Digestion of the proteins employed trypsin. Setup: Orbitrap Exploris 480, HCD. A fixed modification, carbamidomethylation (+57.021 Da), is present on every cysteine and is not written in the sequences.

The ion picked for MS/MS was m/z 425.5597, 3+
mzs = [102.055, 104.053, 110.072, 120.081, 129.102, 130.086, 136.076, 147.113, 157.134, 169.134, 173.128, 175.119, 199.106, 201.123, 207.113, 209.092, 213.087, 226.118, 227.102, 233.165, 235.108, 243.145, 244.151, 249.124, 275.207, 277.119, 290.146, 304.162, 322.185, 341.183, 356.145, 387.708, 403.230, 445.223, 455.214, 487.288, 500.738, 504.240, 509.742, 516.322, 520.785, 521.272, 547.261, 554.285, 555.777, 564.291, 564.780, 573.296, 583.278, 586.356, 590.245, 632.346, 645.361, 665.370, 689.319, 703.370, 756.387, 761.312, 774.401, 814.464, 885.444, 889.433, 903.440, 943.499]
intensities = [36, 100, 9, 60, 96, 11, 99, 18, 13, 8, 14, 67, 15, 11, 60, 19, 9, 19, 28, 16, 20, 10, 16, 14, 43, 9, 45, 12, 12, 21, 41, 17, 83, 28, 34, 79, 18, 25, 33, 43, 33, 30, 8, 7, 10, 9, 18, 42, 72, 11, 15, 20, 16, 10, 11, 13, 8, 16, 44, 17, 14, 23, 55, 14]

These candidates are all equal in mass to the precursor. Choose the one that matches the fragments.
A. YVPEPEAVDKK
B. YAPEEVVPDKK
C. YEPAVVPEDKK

B fits best. Counting the matched b and y ions gives 4 for A, 13 for B and 6 for C.

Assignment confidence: 0.99
Marked peaks: [(147.113, "y1"), (275.207, "y2"), (487.288, "y4"), (244.151, "y4++"), (586.356, "y5"), (814.464, "y7"), (943.499, "y8"), (520.785, "y9++"), (235.108, "b2"), (590.245, "b5"), (689.319, "b6"), (885.444, "b8"), (564.780, "b10++"), (129.102, "y1-H2O"), (130.086, "y1-NH3"), (555.777, "b10-H2O++"), (207.113, "a2"), (304.162, "a3"), (341.183, "internal-PDK"), (356.145, "internal-PEE"), (455.214, "internal-PEEV"), (554.285, "internal-PEEVV"), (102.055, "imm E"), (136.076, "imm Y")]
Likely co-fragmented peptide: MNKEEELIDR/3 at m/z 426.21, with y1 175.119, y2 290.146, y3 403.230, y5 645.361, b6 761.312, y6 774.401, y7 903.440